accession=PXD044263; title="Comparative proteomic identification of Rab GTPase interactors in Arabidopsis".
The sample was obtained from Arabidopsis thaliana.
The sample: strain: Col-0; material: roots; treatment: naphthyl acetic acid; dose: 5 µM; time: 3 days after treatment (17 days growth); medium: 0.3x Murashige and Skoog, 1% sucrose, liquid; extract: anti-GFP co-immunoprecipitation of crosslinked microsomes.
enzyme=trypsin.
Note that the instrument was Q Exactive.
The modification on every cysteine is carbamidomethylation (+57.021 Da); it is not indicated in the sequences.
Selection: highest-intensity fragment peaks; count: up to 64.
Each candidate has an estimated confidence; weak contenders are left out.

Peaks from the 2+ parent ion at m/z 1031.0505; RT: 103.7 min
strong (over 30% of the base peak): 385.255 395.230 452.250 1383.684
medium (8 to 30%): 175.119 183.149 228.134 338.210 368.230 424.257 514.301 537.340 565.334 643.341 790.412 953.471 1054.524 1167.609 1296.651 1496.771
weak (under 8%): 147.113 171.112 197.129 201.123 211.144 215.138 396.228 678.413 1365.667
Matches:
1. (pyro)-QLLGGLLSELTYFEEPIR, 0.99
Elemental formula: C96H149N21O29 | Monoisotopic mass: 2060.0830 Da | Precursor mass error: +1.7 ppm | Intensity explained: 98% | Cleavages seen: 14 of 17
Peaks accounted for:
171.112 → internal LG
175.119 → y1+
183.149 → internal PI-CO
197.129 → a2+
201.123 → internal LS
211.144 → internal PI
215.138 → internal LT
228.134 → internal LGG
338.210 → b3+
368.230 → y3-NH3+
385.255 → y3+
395.230 → b4+
424.257 → a5+
452.250 → b5+
514.301 → y4+
537.340 → a6+
565.334 → b6+
643.341 → y5+
678.413 → b7+
790.412 → y6+
953.471 → y7+
1054.524 → y8+
1167.609 → y9+
1296.651 → y10+
1365.667 → y11-H2O+
1383.684 → y11+
1496.771 → y12+